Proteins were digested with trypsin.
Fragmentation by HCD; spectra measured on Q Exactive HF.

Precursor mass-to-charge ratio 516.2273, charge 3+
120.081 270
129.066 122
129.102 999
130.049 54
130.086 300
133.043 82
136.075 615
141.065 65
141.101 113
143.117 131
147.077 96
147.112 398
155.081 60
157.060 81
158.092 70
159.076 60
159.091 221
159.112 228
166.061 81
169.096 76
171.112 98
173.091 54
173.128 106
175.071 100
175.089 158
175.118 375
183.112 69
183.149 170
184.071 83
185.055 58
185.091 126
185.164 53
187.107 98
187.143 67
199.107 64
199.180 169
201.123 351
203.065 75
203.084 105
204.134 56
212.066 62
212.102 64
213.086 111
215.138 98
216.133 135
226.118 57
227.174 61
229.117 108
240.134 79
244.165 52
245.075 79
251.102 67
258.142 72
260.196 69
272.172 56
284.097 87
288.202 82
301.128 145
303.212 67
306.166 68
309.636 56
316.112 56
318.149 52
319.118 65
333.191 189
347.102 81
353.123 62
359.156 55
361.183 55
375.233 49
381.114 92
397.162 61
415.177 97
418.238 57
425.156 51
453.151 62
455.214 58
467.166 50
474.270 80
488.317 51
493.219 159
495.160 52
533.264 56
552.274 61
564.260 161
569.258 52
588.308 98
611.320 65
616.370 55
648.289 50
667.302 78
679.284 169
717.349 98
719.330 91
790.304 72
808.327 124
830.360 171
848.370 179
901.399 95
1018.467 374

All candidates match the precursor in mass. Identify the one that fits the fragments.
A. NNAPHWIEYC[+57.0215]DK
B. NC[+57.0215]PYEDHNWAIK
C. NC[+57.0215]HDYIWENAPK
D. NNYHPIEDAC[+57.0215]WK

Answer: D

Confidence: 0.99
Annotation:
147.112  y1+
333.191  y2+
493.219  y3+
564.260  y4+
679.284  y5+
808.327  y6+
1018.467  y8+
129.102  y1-H2O+
130.086  y1-NH3+
569.258  y9-H2O++
212.066  b2-NH3+
316.112  int(EDA)
347.102  int(DAC[+57.0215])
455.214  int(PIED)
133.043  immonium C(cam)
136.075  immonium Y
159.091  immonium W